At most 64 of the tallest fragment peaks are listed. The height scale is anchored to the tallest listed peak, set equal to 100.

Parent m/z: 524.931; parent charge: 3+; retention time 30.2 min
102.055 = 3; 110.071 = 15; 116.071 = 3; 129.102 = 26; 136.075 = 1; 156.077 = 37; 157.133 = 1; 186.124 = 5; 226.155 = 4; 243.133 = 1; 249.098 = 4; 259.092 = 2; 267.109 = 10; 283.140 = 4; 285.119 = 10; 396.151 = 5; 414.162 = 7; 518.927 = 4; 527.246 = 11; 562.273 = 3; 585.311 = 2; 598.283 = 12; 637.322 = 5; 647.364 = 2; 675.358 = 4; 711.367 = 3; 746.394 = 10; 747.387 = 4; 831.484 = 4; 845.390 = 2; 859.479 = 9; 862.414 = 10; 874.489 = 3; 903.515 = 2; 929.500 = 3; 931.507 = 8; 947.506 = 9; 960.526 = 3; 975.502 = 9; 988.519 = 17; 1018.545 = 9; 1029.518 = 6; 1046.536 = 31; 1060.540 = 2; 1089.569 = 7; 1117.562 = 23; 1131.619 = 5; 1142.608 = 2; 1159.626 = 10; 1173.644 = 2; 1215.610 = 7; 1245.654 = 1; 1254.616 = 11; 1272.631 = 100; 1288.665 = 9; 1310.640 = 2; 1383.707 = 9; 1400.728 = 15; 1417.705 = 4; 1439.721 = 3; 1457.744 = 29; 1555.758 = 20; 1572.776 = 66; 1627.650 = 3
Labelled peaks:
* 156.077 = y1 +H
* 285.119 = y2 +E
* 414.162 = y3 +E
* 527.246 = y4 +I
* 598.283 = y5 +A
* 711.367 = y6 +L
* 1215.610 = y10
* 1272.631 = y11 +G
* 1400.728 = y12 +K
* 1457.744 = y13 +G
* 585.311 = b6
* 862.414 = b8 +YN
* 975.502 = b9 +L
* 1046.536 = b10 +A
* 1159.626 = b11 +I
* 1288.665 = b12 +E
* 1417.705 = b13 +E
* 267.109 = y2-H2O
* 396.151 = y3-H2O
* 1254.616 = y11-H2O
* 1383.707 = y12-NH3
* 283.140 = b3-H2O
* 845.390 = b8-NH3
* 1029.518 = b10-NH3
* 947.506 = a9
* 1018.545 = a10
* 1131.619 = a11
* 518.927 = parent-H2O+++
* 1572.776 = parent
* 186.124 = int GK
* 243.133 = int IE
* 259.092 = int EE
* 102.055 = imm(E)
* 110.071 = imm(H)
* 136.075 = imm(Y)
Suggested sequence: DGKGARYNLAIEEH
Probability correct: 99%
Mods: none; Chemical formula: C67H105N21O23; Calculated mass: 1571.7692 Da; Matched intensity: 72%; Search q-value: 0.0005; Measured neutral mass: 1571.771 Da; Order not fixed by the main ion series: A5-R6, Y7-N8

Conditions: Species: Homo sapiens. Sample conditions: material: B lymphoblastoid cells (EBV-transformed), HLA-DQ8 immunopurified peptides; extract: anti-HLA-DQ immunoaffinity, acid elution. No protease was added before measurement. Analysis was carried out on Orbitrap Fusion.